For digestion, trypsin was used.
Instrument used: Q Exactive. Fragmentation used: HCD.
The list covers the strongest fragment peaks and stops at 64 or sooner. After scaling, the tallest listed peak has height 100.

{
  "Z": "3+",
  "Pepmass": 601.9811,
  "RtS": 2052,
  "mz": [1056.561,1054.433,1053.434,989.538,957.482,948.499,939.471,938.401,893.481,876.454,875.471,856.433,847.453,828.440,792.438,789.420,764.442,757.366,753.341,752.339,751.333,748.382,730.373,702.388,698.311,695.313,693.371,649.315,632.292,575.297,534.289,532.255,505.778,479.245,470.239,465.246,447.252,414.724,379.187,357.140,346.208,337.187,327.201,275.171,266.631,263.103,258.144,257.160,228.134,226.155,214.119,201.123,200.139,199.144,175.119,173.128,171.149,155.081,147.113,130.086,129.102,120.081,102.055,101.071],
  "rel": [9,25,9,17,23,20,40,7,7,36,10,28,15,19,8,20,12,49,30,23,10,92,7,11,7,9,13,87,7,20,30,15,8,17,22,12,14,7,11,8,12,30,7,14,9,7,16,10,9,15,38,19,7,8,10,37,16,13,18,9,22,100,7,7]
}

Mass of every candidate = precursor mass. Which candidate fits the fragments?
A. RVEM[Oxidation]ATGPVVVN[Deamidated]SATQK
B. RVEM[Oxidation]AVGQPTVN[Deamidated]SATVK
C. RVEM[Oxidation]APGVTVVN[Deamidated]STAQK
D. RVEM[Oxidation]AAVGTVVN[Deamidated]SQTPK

Chosen: C (RVEM[Oxidation]APGVTVVN[Deamidated]STAQK). Matched b and y ion counts: 12 for A, 3 for B, 16 for C and 4 for D.

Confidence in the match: 98%
Peak assignments: 101.071 -> Q immonium, 102.055 -> E immonium, 120.081 -> b2-NH3^2, 129.102 -> y1-H2O, 130.086 -> y1-NH3, 147.113 -> y1, 155.081 -> int. PG, 171.149 -> int. VV-CO, 173.128 -> int. VT-CO, 199.144 -> int. VV, 201.123 -> int. VT, 257.160 -> y2-H2O, 258.144 -> y2-NH3, 266.631 -> b4^2, 275.171 -> y2, 346.208 -> y3, 379.187 -> b7^2, 447.252 -> y4, 470.239 -> b9-H2O^2, 479.245 -> b9^2, 532.255 -> b4, 534.289 -> y5, 632.292 -> y6-NH3, 649.315 -> y6, 693.371 -> b7-CH4SO, 730.373 -> y7-H2O, 748.382 -> y7, 757.366 -> b7, 792.438 -> b8-CH4SO, 828.440 -> a8, 847.453 -> y8, 856.433 -> b8, 893.481 -> b9-CH4SO, 939.471 -> b9-H2O, 948.499 -> y9, 957.482 -> b9